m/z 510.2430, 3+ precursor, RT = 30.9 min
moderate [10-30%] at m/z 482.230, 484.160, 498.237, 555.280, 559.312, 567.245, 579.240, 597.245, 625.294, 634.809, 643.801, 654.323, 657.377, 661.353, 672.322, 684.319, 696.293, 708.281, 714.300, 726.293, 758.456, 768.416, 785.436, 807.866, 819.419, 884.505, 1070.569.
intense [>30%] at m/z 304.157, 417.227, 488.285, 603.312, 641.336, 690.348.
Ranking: {"EISKDEISDALER with an aluminium ion in place of three protons (+23.958 Da); the site is not settled": "probable, 90%"}
Precursor neutral mass: 1527.707 Da
Ions assigned:
| m/z | ion |
|---|---|
| 304.16 | y2 |
| 484.16 | internal SKD[+23.9581]E |
| 488.29 | y4 |
| 579.24 | b5-H2O |
| 597.25 | b5 |
| 603.31 | y5 |
| 643.80 | y11^2+ |
| 672.32 | y6-H2O |
| 690.35 | y6 |
| 708.28 | b6-H2O |
| 726.29 | b6 |

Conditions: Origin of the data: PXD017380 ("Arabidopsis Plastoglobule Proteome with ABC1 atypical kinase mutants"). In terms of species, the sample is from Arabidopsis thaliana. The sample: strain: Col-0; time: 2.5 weeks growth; medium: soil, 16 hour photoperiod. Enzyme used for proteolysis: trypsin. The data come from Q Exactive.